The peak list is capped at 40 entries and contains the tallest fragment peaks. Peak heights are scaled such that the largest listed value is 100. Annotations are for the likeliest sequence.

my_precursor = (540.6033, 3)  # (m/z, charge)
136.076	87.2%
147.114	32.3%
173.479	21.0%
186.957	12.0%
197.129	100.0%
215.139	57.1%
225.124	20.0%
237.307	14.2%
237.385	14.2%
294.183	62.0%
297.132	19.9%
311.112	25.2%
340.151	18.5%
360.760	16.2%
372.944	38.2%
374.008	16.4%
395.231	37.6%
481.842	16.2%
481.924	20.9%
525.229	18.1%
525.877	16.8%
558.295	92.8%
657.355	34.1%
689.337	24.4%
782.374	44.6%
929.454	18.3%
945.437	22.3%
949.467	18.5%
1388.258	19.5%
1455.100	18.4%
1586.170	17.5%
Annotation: [(147.114, "y(1)"), (294.183, "y(2)"), (395.231, "y(3)"), (558.295, "y(4)"), (949.467, "y(7)"), (689.337, "y(11) 2+"), (225.124, "b(2)-H2O"), (340.151, "b(3)-H2O"), (525.229, "b(5)-H2O"), (782.374, "b(7)-H2O"), (945.437, "b(8)-H2O"), (215.139, "a(2)"), (136.076, "imm(Y)")]
Top candidate: ELDGQKEYVYTFK
Assignment confidence: secure, 99%
Elemental formula: C75H110N16O24 | Monoisotopic mass: 1618.7879 Da | Mass error: +0.1 ppm | Explained intensity: 55% | Cleavages seen: 6 of 12 | Protein: Uncharacterized protein (MEDL_48358, A0A8S3TQ41) | Order taken from the database: E1-L2, D3-K6, E7-V9

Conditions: The specimen is from Mytilus edulis. Protease: trypsin. Acquired on Orbitrap Fusion.